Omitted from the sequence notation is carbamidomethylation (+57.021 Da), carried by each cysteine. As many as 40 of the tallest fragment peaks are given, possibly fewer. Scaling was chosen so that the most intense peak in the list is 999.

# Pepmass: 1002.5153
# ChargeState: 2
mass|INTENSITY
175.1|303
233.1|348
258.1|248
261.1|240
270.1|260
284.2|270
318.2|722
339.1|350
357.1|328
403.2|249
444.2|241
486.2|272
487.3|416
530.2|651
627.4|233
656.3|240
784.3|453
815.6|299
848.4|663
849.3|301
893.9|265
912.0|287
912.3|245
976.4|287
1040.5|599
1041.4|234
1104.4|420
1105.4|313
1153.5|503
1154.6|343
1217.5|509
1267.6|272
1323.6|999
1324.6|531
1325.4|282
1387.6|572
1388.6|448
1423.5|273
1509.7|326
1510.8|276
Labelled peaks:
| m/z | ion |
|---|---|
| 175.1 | y1 +R |
| 530.2 | y4 +PEE |
| 848.4 | y7 +GM[Oxidation]N |
| 976.4 | y8 +Q |
| 1104.4 | y9 +Q |
| 1217.5 | y10 +I |
| 1387.6 | y12 +GL |
| 261.1 | b2 +FL |
| 318.2 | b3 +G |
| 656.3 | b7-H2O |
| 233.1 | a2 |
| 403.2 | a4 |
| 849.3 | y7 M+1 |
| 1105.4 | y9 M+1 |
| 1388.6 | y12 M+1 |
Leading candidate: FLGLSVGLIQQGM[Oxidation]NPEER (99%)
PTMs: oxidation on M13
Calculated mass: 2003.0146 Da
Error: +0.7 ppm
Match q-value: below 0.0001
Protein's organism: Trichodesmium erythraeum
Precursor neutral mass: 2003.016 Da

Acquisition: Derived from Trichodesmium erythraeum IMS101. Experimental condition: strain: IMS101. The digest was prepared with trypsin. Measurements were performed with Orbitrap Fusion as the instrument. Fragments were measured at unit resolution, so match them within 0.5 m/z.